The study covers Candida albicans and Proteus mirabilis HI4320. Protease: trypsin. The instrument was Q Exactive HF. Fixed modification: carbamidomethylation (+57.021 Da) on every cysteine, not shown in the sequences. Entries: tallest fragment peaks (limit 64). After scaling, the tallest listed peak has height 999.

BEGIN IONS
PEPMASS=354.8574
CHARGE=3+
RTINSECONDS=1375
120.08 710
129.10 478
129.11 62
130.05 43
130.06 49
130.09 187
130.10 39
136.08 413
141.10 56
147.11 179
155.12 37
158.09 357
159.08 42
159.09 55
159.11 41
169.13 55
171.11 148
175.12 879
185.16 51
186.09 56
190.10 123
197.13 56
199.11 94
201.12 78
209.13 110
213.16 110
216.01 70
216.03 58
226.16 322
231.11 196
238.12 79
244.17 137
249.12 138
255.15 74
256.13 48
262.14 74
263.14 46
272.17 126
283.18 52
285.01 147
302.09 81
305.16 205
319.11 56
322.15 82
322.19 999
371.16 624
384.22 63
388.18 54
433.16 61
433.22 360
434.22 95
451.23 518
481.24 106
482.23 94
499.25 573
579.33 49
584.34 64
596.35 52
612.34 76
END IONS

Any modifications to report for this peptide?
No, there is none to report.

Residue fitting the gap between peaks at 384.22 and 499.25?
The gap is 115.03, which matches aspartate (D), residue mass 115.03.

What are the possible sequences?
{"KPTGDIEFR": "confident"}

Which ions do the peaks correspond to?
120.08,imm(F)
129.11,imm(R)
158.09,y1-NH3+
159.08,internal TG
171.11,internal PT-CO
175.12,y1+
199.11,internal PT
209.13,b2-NH3+
226.16,b2+
238.12,internal PTG-H2O
256.13,internal PTG
305.16,y2-NH3+
322.19,y2+
371.16,internal PTGD
384.22,b4+
433.22,y3-H2O+
451.23,y3+
481.24,b5-H2O+
482.23,b5-NH3+
499.25,b5+
584.34,a6+
612.34,b6+

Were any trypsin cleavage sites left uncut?
Missed sites: 0.

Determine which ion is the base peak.
The signal at m/z 322.19 corresponds to y2+, namely the last 2 residues (FR), charge 1+.